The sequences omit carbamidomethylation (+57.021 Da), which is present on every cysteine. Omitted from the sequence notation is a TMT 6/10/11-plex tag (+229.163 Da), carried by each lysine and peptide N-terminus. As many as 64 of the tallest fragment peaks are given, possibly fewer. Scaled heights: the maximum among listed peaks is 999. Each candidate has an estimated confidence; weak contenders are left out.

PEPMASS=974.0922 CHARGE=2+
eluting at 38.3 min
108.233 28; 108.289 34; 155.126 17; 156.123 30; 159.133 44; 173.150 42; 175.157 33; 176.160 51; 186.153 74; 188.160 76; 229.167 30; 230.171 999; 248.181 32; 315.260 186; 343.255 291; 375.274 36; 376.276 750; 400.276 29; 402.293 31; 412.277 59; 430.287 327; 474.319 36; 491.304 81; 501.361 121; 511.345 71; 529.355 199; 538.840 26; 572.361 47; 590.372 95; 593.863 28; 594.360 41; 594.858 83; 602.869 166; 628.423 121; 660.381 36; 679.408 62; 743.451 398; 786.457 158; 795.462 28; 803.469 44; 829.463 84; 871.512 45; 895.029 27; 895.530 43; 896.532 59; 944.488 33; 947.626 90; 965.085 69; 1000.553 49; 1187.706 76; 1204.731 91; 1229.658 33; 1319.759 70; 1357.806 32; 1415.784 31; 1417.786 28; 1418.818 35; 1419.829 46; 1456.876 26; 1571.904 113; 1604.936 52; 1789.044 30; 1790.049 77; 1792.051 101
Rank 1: LSVVDQEKVDK, probability 99%
Formula: C78[13C]12H154N17[15N]3O26; Calculated mass: 1946.1657 Da; Share of listed intensity explained: 80%; Measured neutral mass: 1946.170 Da
Assignments: 230.171 -> whole tag, 315.260 -> a1, 343.255 -> b1, 376.276 -> y1, 402.293 -> a2, 412.277 -> b2-H2O, 430.287 -> b2, 491.304 -> y2, 501.361 -> a3, 511.345 -> b3-H2O, 529.355 -> b3, 538.840 -> y5^2+, 572.361 -> y3-H2O, 590.372 -> y3, 593.863 -> y6-H2O^2+, 594.360 -> y6-NH3^2+, 602.869 -> y6^2+, 628.423 -> b4, 660.381 -> y7^2+, 679.408 -> b8^2+, 743.451 -> b5, 786.457 -> b10^2+, 871.512 -> b6, 947.626 -> y4, 965.085 -> precursor-H2O^2+, 1000.553 -> b7, 1187.706 -> y6-NH3, 1204.731 -> y6, 1319.759 -> y7, 1357.806 -> b8, 1418.818 -> y8, 1419.829 -> y8 isotope, 1456.876 -> b9, 1571.904 -> b10, 1604.936 -> y10

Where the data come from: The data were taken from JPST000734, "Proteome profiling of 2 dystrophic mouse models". The sample under study is from Mus musculus. Recorded for this sample: strain: C57BL/6 background; material: tibialis anterior muscle; health: mixed: healthy and Duchenne muscular dystrophy models; time: 16 weeks of age; multiplexed genotypes: wild type, mdx, mdx52 (3 mice each); fraction: IEF fraction 63. The proteins had been digested by trypsin. Note that the data were acquired on Q Exactive with HCD fragmentation.